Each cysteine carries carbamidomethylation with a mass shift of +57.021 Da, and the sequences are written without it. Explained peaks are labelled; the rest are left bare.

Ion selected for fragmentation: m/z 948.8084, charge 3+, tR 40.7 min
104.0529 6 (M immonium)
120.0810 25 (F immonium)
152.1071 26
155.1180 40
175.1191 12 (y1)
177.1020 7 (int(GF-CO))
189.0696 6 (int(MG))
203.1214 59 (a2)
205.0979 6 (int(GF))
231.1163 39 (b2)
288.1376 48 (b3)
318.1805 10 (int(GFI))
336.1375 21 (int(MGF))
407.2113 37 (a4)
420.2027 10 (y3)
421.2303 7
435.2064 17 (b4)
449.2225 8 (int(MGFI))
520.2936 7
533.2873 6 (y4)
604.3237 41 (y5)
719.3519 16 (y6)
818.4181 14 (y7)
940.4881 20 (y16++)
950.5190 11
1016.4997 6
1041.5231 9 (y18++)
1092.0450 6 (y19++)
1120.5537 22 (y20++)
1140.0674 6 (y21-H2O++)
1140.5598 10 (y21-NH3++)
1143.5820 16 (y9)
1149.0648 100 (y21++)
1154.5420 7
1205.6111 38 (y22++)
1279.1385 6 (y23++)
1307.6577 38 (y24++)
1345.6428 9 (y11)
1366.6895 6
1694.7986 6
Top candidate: VMGFIGGTSDRPAPISDK(cr)EVDAIMNR - 99%
Error: +3.1 ppm
Matched intensity: 85%
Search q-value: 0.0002
Neutral mass: 2843.403 Da
Order not shown by the fragments: V1-M2, S9-D10, R11-I15, S16-D17, K18-E19, M24-N25

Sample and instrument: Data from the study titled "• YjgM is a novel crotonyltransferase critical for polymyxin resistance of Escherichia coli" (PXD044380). The sample was taken from Escherichia coli. Recorded for this sample: material: whole-cell protein; genotype: wild type; extract: crotonyl-lysine peptide enrichment. Proteolysis: trypsin. Instrument: Q Exactive, HCD.